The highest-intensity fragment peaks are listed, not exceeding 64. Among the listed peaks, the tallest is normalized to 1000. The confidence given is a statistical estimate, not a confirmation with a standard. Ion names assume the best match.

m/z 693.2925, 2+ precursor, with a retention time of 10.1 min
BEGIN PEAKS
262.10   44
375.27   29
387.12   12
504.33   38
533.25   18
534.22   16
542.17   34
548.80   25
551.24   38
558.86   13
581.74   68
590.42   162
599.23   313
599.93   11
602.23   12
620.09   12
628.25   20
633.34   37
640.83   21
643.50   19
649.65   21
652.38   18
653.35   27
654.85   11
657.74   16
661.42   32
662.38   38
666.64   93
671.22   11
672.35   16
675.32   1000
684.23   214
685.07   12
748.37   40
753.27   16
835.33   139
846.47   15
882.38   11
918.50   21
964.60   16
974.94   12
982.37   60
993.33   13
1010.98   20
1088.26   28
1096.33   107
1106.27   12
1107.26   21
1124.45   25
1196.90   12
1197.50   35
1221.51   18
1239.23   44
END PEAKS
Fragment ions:
375.27: y_3+
504.33: y_4+
633.34: y_5+
748.37: y_6+
835.33: y_7+
982.37: y_8+
1096.33: y_9+
548.80: y_9++
1197.50: y_10+
599.23: y_10++
551.24: b_5+
753.27: b_7+
1124.45: b_10+
590.42: y_10-H2O++
640.83: y_11-H2O++
684.23: prec-H2O++
Interpretation: STTNM(+15.99)SDEEIDK [99%]
Molecular formula: C53H88N14O27S | Intensity explained: 42% | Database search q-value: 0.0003 | Measured neutral mass: 1384.570 Da

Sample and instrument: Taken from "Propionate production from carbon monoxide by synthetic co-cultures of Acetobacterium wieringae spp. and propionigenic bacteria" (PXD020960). The study covers Acetobacterium wieringae and Anaerotignum neopropionicum DSM 3847. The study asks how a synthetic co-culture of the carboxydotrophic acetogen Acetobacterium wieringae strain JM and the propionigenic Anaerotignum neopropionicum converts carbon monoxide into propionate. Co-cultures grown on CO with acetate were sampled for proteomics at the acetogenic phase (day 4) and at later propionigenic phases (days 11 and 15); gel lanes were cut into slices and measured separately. The sample: strain: Acetobacterium wieringae strain JM + Anaerotignum neopropionicum DSM 3847; material: cell pellet; treatment: carbon monoxide with 20 mM acetate; medium: basal medium with 1 mM formate, 0.1 g/L yeast extract, 20 mM acetate, CO/N2/CO2 (50:30:20) headspace; time: day 4; extract: SDS lysate, in-gel trypsin digest; fraction: gel slice 1. Proteolysis was carried out with trypsin. Acquisition details: instrument LTQ Orbitrap, fragmentation CID. Expect fragment mass errors of up to 0.5 m/z.